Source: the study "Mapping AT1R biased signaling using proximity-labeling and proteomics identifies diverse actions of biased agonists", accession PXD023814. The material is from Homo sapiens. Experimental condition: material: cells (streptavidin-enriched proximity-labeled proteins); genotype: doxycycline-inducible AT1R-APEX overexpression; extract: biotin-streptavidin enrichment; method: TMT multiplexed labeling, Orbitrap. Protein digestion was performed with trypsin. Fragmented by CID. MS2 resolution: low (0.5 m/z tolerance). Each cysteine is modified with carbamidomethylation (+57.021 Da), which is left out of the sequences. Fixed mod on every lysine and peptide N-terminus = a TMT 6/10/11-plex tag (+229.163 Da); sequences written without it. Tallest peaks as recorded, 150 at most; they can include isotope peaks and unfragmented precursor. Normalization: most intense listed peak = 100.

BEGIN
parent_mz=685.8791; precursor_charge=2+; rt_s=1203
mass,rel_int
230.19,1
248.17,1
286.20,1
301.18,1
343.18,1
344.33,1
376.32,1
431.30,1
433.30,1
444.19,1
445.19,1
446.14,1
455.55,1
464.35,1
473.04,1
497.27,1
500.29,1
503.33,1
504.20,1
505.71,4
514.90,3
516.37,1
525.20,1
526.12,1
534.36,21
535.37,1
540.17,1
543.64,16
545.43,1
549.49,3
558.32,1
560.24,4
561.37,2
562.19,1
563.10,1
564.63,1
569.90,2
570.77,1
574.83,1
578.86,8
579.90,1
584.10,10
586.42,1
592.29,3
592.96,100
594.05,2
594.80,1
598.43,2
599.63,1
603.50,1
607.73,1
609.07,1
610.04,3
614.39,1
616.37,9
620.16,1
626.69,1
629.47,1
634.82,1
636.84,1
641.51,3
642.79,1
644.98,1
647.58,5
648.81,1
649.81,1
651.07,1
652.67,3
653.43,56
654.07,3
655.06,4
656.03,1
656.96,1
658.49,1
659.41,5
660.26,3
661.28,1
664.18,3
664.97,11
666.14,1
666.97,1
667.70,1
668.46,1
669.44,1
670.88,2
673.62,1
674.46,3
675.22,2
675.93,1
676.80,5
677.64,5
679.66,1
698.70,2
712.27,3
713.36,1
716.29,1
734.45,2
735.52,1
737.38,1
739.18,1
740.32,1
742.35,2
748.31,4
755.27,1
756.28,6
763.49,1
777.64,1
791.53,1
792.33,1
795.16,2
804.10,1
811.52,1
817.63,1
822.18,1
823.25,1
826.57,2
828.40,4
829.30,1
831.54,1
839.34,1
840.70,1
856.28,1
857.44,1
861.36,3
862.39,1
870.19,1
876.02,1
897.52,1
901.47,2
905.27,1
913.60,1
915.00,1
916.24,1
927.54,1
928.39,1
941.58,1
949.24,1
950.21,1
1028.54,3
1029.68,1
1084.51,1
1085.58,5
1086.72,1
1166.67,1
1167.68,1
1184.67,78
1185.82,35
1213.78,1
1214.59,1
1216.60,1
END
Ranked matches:
1) ASGPGLNTTGVPA | almost certain
Chemical formula: C56[13C]4H100N15[15N]O20; Mass error: +2.3 ppm; Backbone bonds with an ion: 4 of 12; From protein: Filamin-A (FLNA, P21333); Neutral mass: 1369.744 Da; Cleavage: one end was not made by the enzyme; Order taken from the database: A1-L6, N7-T9, P12-A13
Marked peaks: 659.41 = y7 | 660.26 = y7 isotope | 676.80 = prec-H2O++ | 712.27 = b6 | 713.36 = b6 isotope | 1028.54 = b9 | 1029.68 = b9 isotope | 1085.58 = b10 | 1086.72 = b10 isotope | 1184.67 = b11 | 1185.82 = b11 isotope